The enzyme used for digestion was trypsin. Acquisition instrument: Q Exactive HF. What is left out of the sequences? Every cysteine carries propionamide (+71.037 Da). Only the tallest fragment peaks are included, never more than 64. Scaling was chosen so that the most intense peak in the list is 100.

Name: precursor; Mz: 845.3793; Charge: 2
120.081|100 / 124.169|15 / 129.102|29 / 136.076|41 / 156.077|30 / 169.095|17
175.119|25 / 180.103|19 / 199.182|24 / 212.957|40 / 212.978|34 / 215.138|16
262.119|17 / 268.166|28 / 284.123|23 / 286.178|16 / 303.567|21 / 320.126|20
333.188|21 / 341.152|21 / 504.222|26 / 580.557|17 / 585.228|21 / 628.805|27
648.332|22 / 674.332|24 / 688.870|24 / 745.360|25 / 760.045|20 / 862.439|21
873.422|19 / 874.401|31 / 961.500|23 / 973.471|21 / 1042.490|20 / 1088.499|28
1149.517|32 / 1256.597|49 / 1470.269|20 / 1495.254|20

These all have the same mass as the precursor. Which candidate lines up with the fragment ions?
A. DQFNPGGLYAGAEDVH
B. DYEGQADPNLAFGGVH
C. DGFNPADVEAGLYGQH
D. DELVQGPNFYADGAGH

DGFNPADVEAGLYGQH (C). b and y ion matches: 2 for A, 1 for B, 11 for C and 2 for D.

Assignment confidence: 0.99
Fragment ions:
156.077: y1
341.152: y3
504.222: y4
674.332: y6
745.360: y7
874.401: y8
973.471: y9
1088.499: y10
1256.597: y12
628.805: y12^2
320.126: b3
585.228: b6-NH3
262.119: int FN
284.123: int PAD
120.081: imm(F)
136.076: imm(Y)